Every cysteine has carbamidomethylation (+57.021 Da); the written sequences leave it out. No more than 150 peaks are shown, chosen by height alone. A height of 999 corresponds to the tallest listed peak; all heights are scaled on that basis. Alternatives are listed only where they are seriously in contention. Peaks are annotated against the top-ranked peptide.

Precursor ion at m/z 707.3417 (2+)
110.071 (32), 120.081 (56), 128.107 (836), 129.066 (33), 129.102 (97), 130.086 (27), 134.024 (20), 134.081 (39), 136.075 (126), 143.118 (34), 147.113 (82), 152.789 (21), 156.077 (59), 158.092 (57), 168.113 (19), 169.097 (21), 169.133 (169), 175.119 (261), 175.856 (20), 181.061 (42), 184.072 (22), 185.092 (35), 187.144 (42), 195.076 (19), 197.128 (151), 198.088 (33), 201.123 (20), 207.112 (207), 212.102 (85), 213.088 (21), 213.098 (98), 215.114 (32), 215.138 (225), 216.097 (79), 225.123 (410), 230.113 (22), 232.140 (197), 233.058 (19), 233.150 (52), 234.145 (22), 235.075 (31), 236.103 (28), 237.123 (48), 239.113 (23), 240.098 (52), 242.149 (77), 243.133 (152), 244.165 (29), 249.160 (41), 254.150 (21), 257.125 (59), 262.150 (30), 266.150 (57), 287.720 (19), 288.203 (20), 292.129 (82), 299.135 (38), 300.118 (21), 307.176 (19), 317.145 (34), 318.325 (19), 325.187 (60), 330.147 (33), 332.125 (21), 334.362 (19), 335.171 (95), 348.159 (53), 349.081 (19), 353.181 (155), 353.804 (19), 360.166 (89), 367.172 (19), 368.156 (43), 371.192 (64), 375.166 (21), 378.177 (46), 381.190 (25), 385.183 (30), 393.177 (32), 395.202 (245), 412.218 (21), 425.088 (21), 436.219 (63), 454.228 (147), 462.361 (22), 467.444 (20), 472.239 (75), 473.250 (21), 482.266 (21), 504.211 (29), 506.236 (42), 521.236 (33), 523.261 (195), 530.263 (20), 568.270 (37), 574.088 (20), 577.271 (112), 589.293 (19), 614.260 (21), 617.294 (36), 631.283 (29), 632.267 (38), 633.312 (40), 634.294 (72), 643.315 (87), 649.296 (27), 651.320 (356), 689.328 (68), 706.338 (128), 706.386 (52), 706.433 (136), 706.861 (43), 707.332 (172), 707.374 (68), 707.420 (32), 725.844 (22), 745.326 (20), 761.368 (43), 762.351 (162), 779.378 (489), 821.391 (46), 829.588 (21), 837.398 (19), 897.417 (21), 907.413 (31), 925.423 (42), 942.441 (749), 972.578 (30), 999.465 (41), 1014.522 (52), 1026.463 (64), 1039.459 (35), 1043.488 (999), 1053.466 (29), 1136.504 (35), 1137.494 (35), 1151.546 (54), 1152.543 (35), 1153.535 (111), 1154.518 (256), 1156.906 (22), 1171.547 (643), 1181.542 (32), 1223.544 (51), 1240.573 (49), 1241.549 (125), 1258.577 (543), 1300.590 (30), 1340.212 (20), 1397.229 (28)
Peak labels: 175.119 is y1 +R, 232.140 is y2 +G, 395.202 is y3 +Y, 523.261 is y4 +Q, 651.320 is y5 +Q, 779.378 is y6 +Q, 942.441 is y7 +Y, 1043.488 is y8 +T, 1171.547 is y9 +Q, 1258.577 is y10 +S, 243.133 is b2 +[+42.0106]-IS, 371.192 is b3 +Q, 472.239 is b4 +T, 158.092 is y1-NH3, 215.114 is y2-NH3, 378.177 is y3-NH3, 506.236 is y4-NH3, 634.294 is y5-NH3, 762.351 is y6-NH3, 925.423 is y7-NH3, 1026.463 is y8-NH3, 1153.535 is y9-H2O, 1154.518 is y9-NH3, 577.271 is y9-H2O++, 1240.573 is y10-H2O, 1241.549 is y10-NH3, 225.123 is b2-H2O, 353.181 is b3-H2O, 454.228 is b4-H2O, 617.294 is b5-H2O, 128.107 is a1, 215.138 is a2, 198.088 is int SQ-H2O, 212.102 is int QT-H2O, 216.097 is int SQ, 230.113 is int QT, 257.125 is int QQ, 292.129 is int YQ, 299.135 is int SQT-H2O, 317.145 is int SQT, 375.166 is int QTY-H2O, 385.183 is int QQQ, 393.177 is int QTY, 521.236 is int QTYQ, 136.075 is immonium Y
Interpretation: [+42.0106]-ISQTYQQQYGR (99%)
Modified residues: acetylation on the N-terminus
Formula: C61H92N18O21
Bonds covered: 10 of 10
Protein: Annexin A4 (ANXA4, P09525)
Residues: 124-134
Species: Homo sapiens
Neutral mass: 1412.669 Da

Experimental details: Sample: Homo sapiens. Experimental condition: clinical group: histologically normal; time: adult; material: testis; extract: SDS-PAGE gel protein fractionation; method: gel fractionation, LTQ Orbitrap Elite; fraction: 18. The sample was digested using trypsin. Fragmented using HCD.